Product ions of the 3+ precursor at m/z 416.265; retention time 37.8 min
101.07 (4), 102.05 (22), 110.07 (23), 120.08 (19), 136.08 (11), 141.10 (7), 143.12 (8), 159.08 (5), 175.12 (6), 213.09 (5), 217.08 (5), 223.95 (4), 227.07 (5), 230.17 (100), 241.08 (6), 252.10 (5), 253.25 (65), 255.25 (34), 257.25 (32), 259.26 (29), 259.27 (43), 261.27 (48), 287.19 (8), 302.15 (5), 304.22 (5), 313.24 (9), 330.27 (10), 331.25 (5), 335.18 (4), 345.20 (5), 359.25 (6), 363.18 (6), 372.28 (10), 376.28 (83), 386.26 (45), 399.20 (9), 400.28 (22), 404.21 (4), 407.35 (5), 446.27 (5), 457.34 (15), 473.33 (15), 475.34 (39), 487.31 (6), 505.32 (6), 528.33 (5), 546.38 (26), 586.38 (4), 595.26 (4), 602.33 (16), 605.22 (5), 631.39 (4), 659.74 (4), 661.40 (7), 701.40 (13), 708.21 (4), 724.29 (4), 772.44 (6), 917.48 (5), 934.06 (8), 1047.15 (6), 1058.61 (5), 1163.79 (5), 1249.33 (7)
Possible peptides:
- VK(tmt)EDAVK(tmt) (confident, 98%)
Intensity explained: 35%
Bond coverage: 5 of 6
From protein: Myosin heavy chain (MGAL_10B062845, A0A8B6EPW8)
Protein's organism: Mytilus galloprovincialis
Neutral mass: 1245.773 Da
Residues whose order the peaks leave open: V1-K2
Ions assigned: 102.05: imm E; 230.17: intact tag; 359.25: y1-NH3; 376.28: y1; 457.34: b2; 475.34: y2; 546.38: y3; 586.38: b3; 602.33: internal K(tmt)ED; 661.40: y4; 701.40: b4; 772.44: b5

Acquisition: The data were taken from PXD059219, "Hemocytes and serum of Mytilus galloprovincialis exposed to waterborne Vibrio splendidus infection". organism=Mytilus galloprovincialis. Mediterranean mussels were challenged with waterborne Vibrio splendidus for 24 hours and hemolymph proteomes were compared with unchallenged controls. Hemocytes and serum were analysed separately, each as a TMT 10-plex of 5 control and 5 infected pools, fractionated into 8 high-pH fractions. Sample details: run type: fraction series; material: hemocytes; tmt mix: 5 control and 5 Vibrio splendidus infected pools; fraction: high pH fraction 3. The digestion used trypsin. The instrument was LTQ Orbitrap Elite.